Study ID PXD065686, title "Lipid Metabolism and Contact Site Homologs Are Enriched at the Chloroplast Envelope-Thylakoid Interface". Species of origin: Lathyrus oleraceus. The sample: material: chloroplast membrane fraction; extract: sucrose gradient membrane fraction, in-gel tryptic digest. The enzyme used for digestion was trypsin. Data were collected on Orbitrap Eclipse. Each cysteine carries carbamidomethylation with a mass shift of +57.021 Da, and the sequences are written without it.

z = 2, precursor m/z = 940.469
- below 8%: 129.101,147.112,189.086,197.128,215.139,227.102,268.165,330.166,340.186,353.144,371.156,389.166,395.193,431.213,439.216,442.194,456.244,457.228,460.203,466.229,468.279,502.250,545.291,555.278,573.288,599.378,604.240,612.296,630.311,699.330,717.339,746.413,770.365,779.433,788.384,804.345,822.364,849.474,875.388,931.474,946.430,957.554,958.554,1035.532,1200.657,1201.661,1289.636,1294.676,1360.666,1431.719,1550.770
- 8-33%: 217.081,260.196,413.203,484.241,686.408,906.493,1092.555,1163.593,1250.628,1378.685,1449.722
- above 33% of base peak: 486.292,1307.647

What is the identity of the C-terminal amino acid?
K (lysine).

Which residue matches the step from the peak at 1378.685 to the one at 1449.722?
The residue matching the gap of 71.037 is alanine (A), residue mass 71.037.

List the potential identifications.
1) SEITAAGSAGEGYSIPELK, 0.99

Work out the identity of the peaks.
147.112 (y1 +K); 260.196 (y2 +L); 486.292 (y4 +PE); 599.378 (y5 +I); 686.408 (y6 +S); 849.474 (y7 +Y); 906.493 (y8 +G); 1035.532 (y9 +E); 1092.555 (y10 +G); 1163.593 (y11 +A); 1250.628 (y12 +S); 1307.647 (y13 +G); 1378.685 (y14 +A); 1449.722 (y15 +A); 1550.770 (y16 +T); 217.081 (b2 +SE); 330.166 (b3 +I); 431.213 (b4 +T); 502.250 (b5 +A); 573.288 (b6 +A); 630.311 (b7 +G); 717.339 (b8 +S); 788.384 (b9 +A); 129.101 (y1-H2O); 468.279 (y4-H2O); 1289.636 (y13-H2O); 1360.666 (y14-H2O); 1431.719 (y15-H2O); 413.203 (b4-H2O); 484.241 (b5-H2O); 555.278 (b6-H2O); 612.296 (b7-H2O); 699.330 (b8-H2O); 770.365 (b9-H2O); 189.086 (a2); 545.291 (a6); 197.128 (IT-H2O internal); 215.139 (IT internal); 227.102 (PE internal); 340.186 (IPE internal)

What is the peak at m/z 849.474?
The annotation at m/z 849.474 is y7, which stands for the last 7 residues (YSIPELK), charge 1+.

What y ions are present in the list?
y1, y2, y4, y5, y6, y7, y8, y9, y10, y11, y12, y13, y14, y15 and y16.

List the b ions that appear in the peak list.
b2, b3, b4, b5, b6, b7, b8 and b9.